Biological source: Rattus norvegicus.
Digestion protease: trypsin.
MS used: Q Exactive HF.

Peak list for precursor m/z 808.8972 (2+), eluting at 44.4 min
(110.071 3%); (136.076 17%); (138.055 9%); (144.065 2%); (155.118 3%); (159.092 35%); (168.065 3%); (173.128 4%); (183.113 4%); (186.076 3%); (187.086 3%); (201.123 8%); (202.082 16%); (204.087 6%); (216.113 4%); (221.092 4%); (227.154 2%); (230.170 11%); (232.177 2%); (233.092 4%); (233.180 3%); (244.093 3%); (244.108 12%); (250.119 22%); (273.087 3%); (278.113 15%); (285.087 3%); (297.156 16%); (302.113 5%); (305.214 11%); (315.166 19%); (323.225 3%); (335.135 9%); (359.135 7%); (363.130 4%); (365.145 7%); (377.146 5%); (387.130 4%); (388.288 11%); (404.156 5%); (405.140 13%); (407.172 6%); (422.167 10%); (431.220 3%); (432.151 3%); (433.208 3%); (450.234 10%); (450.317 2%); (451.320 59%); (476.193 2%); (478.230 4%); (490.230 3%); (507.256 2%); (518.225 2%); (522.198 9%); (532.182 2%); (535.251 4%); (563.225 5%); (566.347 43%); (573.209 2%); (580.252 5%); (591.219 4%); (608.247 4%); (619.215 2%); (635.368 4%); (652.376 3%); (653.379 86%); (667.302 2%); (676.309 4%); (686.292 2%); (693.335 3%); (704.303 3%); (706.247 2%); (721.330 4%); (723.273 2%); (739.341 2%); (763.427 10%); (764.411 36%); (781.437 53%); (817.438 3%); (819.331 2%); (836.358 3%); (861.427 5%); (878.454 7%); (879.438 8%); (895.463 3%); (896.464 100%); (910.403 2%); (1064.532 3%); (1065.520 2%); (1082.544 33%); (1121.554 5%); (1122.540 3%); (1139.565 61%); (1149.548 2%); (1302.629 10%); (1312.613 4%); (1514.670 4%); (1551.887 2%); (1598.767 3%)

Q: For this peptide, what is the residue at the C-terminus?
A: The residue is lysine (K).

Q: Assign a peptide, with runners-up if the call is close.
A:
#1 ISNYGWDQSDK[+304.2071] [99%]

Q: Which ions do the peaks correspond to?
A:
451.320 → y1
566.347 → y2
653.379 → y3
781.437 → y4
896.464 → y5
1082.544 → y6
1139.565 → y7
1302.629 → y8
201.123 → b2
315.166 → b3
478.230 → b4
535.251 → b5
721.330 → b6
836.358 → b7
635.368 → y3-H2O
763.427 → y4-H2O
764.411 → y4-NH3
878.454 → y5-H2O
879.438 → y5-NH3
1064.532 → y6-H2O
1065.520 → y6-NH3
1121.554 → y7-H2O
1122.540 → y7-NH3
183.113 → b2-H2O
297.156 → b3-H2O
518.225 → b5-NH3
704.303 → b6-NH3
819.331 → b7-NH3
173.128 → a2
450.234 → a4
507.256 → a5
693.335 → a6
202.082 → internal SN
216.113 → internal GW-CO
221.092 → internal YG
244.093 → internal DQ
244.108 → internal GW
250.119 → internal NY-CO
278.113 → internal NY
302.113 → internal WD
335.135 → internal NYG
359.135 → internal GWD
365.145 → internal SNY
407.172 → internal YGW
422.167 → internal SNYG
522.198 → internal YGWD
136.076 → immonium Y
159.092 → immonium W
305.214 → cleaved tag

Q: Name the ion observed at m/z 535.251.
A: m/z 535.251 is assigned as b5, that is, the first 5 residues (ISNYG), charge 1+.

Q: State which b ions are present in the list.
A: b2, b3, b4, b5, b6 and b7.

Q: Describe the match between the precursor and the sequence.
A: Referenced to the computed m/z of 808.8974, the error is -0.3 ppm.

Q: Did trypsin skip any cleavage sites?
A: No site was missed.